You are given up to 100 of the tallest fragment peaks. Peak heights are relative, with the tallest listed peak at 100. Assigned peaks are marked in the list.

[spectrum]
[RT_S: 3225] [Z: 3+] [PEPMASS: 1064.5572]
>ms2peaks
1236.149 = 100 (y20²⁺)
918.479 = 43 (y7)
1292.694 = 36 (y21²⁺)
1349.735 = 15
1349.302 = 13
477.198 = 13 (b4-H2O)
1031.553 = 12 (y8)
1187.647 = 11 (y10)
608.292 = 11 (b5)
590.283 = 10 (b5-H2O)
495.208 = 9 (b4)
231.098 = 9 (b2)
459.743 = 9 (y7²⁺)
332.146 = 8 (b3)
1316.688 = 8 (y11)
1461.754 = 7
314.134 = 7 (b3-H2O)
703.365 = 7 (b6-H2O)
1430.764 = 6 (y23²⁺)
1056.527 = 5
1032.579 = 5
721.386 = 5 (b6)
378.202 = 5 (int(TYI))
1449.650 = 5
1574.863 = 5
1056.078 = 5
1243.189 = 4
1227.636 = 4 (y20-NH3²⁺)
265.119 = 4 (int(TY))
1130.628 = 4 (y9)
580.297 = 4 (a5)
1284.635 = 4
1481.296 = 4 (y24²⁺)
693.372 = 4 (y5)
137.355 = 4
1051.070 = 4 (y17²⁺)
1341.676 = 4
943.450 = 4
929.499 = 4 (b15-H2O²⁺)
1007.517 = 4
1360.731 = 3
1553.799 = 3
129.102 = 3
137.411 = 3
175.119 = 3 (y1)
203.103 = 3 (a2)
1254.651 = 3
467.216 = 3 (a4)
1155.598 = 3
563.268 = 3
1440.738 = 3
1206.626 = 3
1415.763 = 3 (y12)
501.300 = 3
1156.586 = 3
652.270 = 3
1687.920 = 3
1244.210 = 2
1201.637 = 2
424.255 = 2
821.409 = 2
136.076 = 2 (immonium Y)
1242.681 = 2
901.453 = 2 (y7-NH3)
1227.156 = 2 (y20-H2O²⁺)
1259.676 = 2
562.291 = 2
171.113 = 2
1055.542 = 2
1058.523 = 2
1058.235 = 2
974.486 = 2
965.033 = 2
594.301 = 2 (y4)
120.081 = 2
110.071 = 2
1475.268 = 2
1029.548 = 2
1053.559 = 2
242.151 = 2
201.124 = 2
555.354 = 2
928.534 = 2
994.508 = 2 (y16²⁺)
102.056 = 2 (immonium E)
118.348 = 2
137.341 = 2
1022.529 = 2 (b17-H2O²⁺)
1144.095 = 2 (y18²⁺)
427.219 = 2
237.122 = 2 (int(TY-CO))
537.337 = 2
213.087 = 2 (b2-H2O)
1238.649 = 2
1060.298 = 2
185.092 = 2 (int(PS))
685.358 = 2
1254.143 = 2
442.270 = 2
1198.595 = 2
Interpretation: TETYILPSWIC[Propionamide]RELVEGVLPQVQQYR
Confidence: fair, 70%

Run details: organism=Akkermansia muciniphila ATCC BAA-835. The sample: strain: MucT (ATCC BAA-835); material: cells; medium: basal medium; treatment: vehicle control; time: 12 h. Enzyme used for proteolysis: trypsin. Acquisition: HCD on Orbitrap Exploris 480.